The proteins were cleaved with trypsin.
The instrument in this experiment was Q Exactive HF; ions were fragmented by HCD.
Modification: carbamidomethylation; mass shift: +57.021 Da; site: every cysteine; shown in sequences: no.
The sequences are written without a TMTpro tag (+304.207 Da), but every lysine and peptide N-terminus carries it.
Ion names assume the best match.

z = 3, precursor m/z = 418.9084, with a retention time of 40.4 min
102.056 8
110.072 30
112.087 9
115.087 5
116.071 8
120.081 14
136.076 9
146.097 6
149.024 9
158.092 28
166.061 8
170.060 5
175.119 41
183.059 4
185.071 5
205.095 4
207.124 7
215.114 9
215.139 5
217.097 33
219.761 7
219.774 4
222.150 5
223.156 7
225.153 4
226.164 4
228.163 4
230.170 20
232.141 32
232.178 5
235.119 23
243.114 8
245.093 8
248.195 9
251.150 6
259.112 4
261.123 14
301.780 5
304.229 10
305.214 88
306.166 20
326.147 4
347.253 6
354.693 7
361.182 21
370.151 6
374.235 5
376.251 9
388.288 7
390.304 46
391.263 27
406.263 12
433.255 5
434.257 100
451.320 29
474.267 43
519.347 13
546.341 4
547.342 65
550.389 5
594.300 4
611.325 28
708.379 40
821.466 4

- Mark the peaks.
  - y1+, 175.119
- y2+, 232.141
- y3+, 361.182
- y4+, 474.267
- y5+, 611.325
- y5++, 306.166
- y6+, 708.379
- y6++, 354.693
- y7+, 821.466
- b1+, 434.257
- b2+, 547.342
- y1-NH3+, 158.092
- y2-NH3+, 215.114
- y5-NH3+, 594.300
- a1+, 406.263
- a2+, 519.347
- PH-CO internal, 207.124
- HL-CO internal, 223.156
- PH internal, 235.119
- HL internal, 251.150
- imm. E, 102.056
- imm. H, 110.072
- imm. R-NH3, 112.087
- whole tag, 305.214

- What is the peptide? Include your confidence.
  EIPHLEGR
Posterior probability: 99%
Could also be: none

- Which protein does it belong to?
  DNA-directed RNA polymerase subunit beta (rpoB, P50546), residues 710 to 717 (other genes whose proteins hold it: 1).